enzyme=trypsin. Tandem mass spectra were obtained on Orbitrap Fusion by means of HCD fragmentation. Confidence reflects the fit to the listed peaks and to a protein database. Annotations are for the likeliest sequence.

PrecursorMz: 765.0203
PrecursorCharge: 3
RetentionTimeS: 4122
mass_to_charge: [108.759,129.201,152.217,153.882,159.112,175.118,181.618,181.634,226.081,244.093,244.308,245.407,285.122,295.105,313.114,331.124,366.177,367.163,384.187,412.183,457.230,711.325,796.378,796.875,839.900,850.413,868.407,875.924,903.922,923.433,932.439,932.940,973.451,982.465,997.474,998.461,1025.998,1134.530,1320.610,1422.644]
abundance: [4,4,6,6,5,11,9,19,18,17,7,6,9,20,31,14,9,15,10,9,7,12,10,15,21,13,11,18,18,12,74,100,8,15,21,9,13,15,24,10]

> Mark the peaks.
y1+ (175.12), b2-H2O+ (226.08), b2+ (244.09), b3-H2O+ (313.11), b3+ (331.12), b4-H2O+ (412.18), y12++ (711.33), y14++ (796.38), y14++ isotope (796.88), y15++ (839.90), y7+ (850.41), y17++ (903.92), y18-H2O++ (923.43), y18++ (932.44), y18++ isotope (932.94), b11+ (973.45), y8+ (997.47), y9+ (1134.53), y11+ (1320.61)

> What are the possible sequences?
ENSVGGASGLTGEHFNSTIMER
Posterior probability: 99%

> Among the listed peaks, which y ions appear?
y1, y7, y8, y9, y11, y12, y14, y15, y17 and y18.

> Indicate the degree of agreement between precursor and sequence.
The error is -2.2 ppm, given a calculated m/z of 765.0220.

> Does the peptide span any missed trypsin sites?
None present.